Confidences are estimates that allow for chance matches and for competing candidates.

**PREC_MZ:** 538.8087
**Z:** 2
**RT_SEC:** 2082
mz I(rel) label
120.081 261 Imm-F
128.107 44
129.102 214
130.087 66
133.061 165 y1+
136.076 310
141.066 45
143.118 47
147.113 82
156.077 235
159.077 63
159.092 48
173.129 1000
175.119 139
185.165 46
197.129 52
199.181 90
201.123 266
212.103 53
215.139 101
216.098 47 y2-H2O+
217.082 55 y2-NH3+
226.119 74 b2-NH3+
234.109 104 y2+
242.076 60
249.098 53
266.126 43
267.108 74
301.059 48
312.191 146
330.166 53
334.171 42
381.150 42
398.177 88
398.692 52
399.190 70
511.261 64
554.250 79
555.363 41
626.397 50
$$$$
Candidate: KNVFIIGATN [0.60] or anything else [0.40]
Observed mass: 1075.603 Da

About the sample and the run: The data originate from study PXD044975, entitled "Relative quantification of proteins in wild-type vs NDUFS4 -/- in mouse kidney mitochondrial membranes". Sample: Mus musculus. Sample details: material: kidney mitochondrial membranes; genotype: wild type; health: healthy; time: age 4-5 weeks. Digestion enzyme: trypsin. The mass spectrometer used was Q Exactive HF, with HCD as the fragmentation method.